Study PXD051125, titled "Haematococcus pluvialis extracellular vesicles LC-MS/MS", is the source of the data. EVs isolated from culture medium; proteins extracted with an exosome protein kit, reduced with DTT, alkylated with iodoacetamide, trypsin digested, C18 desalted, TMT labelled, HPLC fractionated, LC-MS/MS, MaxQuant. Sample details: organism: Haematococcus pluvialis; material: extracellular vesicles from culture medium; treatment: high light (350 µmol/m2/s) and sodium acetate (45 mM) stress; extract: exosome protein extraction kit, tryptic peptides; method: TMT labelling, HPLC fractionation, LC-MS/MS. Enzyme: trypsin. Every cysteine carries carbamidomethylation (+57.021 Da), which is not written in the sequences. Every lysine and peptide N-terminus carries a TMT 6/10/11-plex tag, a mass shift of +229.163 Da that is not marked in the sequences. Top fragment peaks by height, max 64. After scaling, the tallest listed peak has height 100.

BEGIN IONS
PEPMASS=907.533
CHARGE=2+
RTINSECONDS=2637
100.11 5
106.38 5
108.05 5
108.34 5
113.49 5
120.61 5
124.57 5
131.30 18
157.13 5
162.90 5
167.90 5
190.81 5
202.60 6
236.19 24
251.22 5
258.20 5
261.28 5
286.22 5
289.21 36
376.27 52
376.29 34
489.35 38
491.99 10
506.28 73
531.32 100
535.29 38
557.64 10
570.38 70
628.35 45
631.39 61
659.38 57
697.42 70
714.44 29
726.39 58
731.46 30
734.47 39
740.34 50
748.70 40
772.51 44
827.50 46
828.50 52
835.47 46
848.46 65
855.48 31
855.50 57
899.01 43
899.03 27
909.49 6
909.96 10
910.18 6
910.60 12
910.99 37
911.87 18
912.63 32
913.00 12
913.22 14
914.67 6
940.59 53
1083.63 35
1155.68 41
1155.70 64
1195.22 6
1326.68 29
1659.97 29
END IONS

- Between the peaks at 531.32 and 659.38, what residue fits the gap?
  The residue mass of glutamine (Q) is 128.06, which matches the gap of 128.06.

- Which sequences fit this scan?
  1) GLMQPVLDNQLK, 99%

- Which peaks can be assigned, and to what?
  y1 376.27
y2 489.35
b3 531.32
b4 659.38
y4-NH3 714.44
y4 731.46
a6 827.50
b6 855.50
p-NH3^2 899.03
b8 1083.63
y8 1155.70